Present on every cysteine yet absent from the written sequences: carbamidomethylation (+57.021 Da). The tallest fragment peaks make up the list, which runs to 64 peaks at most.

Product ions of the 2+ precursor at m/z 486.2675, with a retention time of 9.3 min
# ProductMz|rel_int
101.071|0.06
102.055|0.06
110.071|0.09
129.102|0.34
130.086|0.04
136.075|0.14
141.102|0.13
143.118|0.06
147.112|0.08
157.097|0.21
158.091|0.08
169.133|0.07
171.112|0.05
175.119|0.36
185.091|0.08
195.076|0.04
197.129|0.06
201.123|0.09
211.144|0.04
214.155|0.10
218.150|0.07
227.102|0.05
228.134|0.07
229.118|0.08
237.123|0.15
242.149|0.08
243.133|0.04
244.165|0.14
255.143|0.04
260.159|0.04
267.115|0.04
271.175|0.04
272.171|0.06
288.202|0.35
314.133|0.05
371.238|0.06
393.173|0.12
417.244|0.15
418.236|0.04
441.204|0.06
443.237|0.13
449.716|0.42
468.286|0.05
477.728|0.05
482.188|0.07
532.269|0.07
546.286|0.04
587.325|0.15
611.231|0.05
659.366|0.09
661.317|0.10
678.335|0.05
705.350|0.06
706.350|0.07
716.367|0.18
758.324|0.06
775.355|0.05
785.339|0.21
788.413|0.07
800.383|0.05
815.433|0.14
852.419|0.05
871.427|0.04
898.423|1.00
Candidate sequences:
* GVVENQVAR: 0.99
PTMs: none; Molecular formula: C40H70N14O14; Error: +0.9 ppm; Order not fixed by the main ion series: G1-V2, N5-A8
Peak labels:
101.071 → imm Q
102.055 → imm E
129.102 → a2
157.097 → b2
158.091 → y1-17
175.119 → y1
587.325 → y5
716.367 → y6
815.433 → y7

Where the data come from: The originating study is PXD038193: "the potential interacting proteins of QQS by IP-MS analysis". The sample derives from Arabidopsis thaliana. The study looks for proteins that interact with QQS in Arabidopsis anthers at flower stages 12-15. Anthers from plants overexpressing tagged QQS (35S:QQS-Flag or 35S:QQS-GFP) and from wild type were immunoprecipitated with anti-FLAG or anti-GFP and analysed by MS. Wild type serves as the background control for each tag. Sample conditions: material: anthers; time: flower stage 12-15; genotype: wild type; extract: anti-FLAG immunoprecipitation. The sample was digested using trypsin. Acquisition details: instrument LTQ, fragmentation HCD.